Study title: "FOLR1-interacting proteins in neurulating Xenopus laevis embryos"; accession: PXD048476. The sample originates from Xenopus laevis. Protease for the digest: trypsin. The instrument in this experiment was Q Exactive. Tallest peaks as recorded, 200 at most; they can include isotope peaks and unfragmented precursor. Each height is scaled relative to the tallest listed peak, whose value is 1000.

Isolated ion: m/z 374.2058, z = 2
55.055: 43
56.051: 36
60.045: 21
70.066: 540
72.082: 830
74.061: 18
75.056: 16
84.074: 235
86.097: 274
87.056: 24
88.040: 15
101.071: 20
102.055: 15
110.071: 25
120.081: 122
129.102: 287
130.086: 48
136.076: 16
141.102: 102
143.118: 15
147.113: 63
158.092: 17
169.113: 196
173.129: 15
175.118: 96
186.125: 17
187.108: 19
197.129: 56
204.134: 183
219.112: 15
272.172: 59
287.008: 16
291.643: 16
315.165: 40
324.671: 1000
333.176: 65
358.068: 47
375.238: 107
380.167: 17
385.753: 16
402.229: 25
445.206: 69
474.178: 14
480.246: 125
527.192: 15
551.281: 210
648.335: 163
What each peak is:
y1: 147.113
y2: 204.134
y3: 333.176
y4: 480.246
y5: 551.281
y6: 648.335
y6++: 324.671
b2: 197.129
y1-H2O: 129.102
y1-NH3: 130.086
y2-H2O: 186.125
y2-NH3: 187.108
y3-H2O: 315.165
AF internal: 219.112
PAFE internal: 445.206
immonium P: 70.066
immonium V: 72.082
immonium E: 102.055
immonium F: 120.081
First choice: VPAFEGK, 99%
Theoretical neutral mass: 746.3963 Da | Mass error: +1.0 ppm | Intensity explained: 72% | Cleavages seen: 6 of 6 | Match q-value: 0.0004 | Stretches of unproven order: none